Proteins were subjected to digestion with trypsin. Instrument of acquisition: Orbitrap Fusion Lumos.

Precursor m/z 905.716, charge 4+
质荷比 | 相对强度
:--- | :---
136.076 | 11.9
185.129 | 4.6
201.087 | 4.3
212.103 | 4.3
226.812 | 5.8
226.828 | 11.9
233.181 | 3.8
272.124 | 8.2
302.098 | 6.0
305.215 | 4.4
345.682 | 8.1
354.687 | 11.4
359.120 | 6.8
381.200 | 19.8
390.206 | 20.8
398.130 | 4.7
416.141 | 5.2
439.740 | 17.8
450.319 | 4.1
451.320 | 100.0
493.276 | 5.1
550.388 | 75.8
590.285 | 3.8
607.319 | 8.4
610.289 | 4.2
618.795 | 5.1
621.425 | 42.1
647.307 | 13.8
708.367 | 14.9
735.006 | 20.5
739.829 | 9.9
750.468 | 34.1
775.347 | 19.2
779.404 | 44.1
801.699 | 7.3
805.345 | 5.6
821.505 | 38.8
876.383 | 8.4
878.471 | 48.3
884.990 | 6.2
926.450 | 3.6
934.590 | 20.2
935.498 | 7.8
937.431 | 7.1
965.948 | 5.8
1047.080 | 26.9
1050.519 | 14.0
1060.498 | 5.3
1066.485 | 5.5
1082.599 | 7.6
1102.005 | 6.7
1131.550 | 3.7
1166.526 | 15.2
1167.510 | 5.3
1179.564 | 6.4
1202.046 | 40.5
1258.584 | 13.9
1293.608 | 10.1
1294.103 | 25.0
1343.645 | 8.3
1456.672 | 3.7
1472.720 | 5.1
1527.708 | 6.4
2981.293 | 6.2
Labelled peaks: [(136.076, "imm Y"), (185.129, "internal AL"), (201.087, "internal AE"), (212.103, "internal PN"), (272.124, "internal VGD"), (302.098, "internal GDE"), (305.215, "cleaved tag"), (359.120, "internal GDEG"), (451.320, "y1"), (493.276, "b2"), (550.388, "y2"), (607.319, "b3"), (621.425, "y3"), (708.367, "b4"), (750.468, "y4"), (779.404, "b5"), (821.505, "y5"), (878.471, "b6"), (884.990, "y15++"), (934.590, "y6"), (935.498, "b7"), (1047.080, "y18++"), (1050.519, "b8"), (1082.599, "y19++"), (1179.564, "b9"), (1293.608, "b11"), (1456.672, "b12"), (1527.708, "b13")]
Interpretation: (tmtpro)-GMNTAVGDEGGYAPNLGSNAEALAVIAEAVK(tmtpro) plus a sodium ion in place of a proton (+21.982 Da), site not determined (confidence 0.90)